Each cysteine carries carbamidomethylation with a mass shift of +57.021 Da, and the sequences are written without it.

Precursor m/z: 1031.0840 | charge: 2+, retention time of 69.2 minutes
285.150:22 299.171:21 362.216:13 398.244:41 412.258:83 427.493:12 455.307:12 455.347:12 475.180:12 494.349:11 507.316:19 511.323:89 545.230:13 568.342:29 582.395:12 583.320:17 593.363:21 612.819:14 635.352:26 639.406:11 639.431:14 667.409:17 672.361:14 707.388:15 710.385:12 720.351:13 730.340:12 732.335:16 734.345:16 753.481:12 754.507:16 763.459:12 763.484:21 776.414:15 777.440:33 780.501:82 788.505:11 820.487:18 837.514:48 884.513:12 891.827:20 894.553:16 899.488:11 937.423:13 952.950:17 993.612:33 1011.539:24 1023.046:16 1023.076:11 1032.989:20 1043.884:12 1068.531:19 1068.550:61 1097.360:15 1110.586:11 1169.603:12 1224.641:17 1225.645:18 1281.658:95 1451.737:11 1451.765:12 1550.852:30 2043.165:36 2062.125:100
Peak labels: y_5 = 635.352 | y_7 +AA = 777.440 | y_9 +SF = 1011.539 | y_10 +G = 1068.550 | y_12 +GV = 1224.641 | y_12^2+ = 612.819 | y_13 +G = 1281.658 | y_15 +GL = 1451.765 | y_16 +V = 1550.852 | b_3 +ANI = 299.171 | b_4 +L = 412.258 | b_5 +V = 511.323 | b_7 +VG = 667.409 | b_8 +L = 780.501 | b_9 +G = 837.514 | b_10 +G = 894.553 | b_11 +V = 993.612 | b_6-17 = 593.363 | b_8-17 = 763.459 | b_9-17 = 820.487 | y_12 M+1 = 1225.645
Call: ANILVVGLGGVGSFAAEFLAR
Probability: 99%
Mods: none | Chemical formula: C95H153N25O26 | Calculated monoisotopic mass: 2060.1419 Da | Intensity explained: 50% | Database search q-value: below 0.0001 | Observed mass: 2060.153 Da | Order not fixed by the main ion series: A1-I3, S13-F14, E17-R21

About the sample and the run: The sample was prepared from Chryseobacterium nematophagum. The study asks how Rhs toxin complexes (RtnA, RtnB, RtnC) of Chryseobacterium nematophagum are secreted and whether secretion depends on the type IX secretion system. Culture supernatant proteins (secretomes) from wild type and a T9SS mutant were compared by label-free proteomics, three replicates each. Conditions of this sample: material: culture supernatant (secreted proteins); genotype: wild type; time: overnight culture; extract: TCA precipitation. Cleavage enzyme: trypsin. The measurements were made on timsTOF HT.